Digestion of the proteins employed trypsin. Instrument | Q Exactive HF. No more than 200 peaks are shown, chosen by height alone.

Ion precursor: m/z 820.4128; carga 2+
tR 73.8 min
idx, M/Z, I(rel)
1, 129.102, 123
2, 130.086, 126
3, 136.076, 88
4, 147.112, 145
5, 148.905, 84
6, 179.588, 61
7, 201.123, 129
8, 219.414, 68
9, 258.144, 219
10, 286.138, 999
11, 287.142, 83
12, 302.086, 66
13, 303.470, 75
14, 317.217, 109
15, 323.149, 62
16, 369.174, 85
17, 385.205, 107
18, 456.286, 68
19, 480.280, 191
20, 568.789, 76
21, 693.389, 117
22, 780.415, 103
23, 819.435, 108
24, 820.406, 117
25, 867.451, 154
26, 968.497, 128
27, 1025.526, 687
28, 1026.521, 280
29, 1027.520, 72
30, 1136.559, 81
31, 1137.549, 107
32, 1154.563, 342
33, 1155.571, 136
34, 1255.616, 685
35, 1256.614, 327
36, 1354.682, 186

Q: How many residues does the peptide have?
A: 16 residues.

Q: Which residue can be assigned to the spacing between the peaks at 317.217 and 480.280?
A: Between the peaks lies a gap of 163.063, matching tyrosine (Y), for which the residue mass is 163.063.

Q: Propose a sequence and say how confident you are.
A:
1. DGIVTEGTSSNVYAVK	99%

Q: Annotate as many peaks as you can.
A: 129.10 y1-H2O; 130.09 y1-NH3; 136.08 imm Y; 147.11 y1; 201.12 VT internal; 258.14 a3; 286.14 b3; 287.14 b3 isotope; 317.22 y3; 385.21 b4; 480.28 y4; 693.39 y6; 780.42 y7; 820.41 prec++; 867.45 y8; 968.50 y9; 1025.53 y10; 1026.52 y10 isotope; 1027.52 y10 2nd isotope; 1136.56 y11-H2O; 1137.55 y11-NH3; 1154.56 y11; 1155.57 y11 isotope; 1255.62 y12; 1256.61 y12 isotope; 1354.68 y13